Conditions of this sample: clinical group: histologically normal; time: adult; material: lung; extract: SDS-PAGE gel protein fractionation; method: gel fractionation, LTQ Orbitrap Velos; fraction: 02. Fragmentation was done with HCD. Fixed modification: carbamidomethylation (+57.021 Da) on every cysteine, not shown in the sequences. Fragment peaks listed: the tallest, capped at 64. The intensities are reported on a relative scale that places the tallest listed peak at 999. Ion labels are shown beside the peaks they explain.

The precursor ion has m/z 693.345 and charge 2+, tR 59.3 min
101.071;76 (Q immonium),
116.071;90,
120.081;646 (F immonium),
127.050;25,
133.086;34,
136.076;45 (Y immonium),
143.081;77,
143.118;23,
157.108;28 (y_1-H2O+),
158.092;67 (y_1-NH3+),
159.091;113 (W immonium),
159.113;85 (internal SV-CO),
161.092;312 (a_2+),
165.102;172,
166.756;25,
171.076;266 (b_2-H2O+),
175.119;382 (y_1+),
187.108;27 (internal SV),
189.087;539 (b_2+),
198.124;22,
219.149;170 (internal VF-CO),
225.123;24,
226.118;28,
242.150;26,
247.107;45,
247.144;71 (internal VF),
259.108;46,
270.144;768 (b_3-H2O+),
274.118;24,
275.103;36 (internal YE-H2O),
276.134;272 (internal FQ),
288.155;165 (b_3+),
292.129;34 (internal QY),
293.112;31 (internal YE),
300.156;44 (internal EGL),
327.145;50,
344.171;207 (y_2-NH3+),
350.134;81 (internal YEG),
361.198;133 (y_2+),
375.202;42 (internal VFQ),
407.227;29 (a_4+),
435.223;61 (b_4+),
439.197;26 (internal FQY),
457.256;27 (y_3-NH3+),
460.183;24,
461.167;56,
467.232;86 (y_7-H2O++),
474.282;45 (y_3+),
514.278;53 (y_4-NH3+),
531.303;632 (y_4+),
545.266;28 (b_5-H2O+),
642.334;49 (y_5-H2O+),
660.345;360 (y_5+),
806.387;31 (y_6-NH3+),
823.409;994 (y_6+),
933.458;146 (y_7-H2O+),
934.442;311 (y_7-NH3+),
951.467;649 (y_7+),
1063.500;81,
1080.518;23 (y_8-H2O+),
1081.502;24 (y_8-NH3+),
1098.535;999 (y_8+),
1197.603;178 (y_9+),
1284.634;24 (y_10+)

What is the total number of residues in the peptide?
11 amino acid residues.

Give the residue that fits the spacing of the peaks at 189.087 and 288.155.
The residue mass of valine (V) is 99.068, which matches the gap of 99.068.

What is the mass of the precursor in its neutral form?
It comes to 1384.675 Da, via (m/z − 1.00728) × 2.

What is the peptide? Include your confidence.
1. TSVFQYEGLWR (99%)

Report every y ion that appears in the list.
y1, y2, y3, y4, y5, y6, y7, y8, y9 and y10.

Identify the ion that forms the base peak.
m/z 1098.535 corresponds to y_8+, i.e. the last 8 residues (FQYEGLWR), charge 1+.

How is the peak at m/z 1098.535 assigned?
The peak at m/z 1098.535 is assigned to y_8+, which represents the last 8 residues (FQYEGLWR), charge 1+.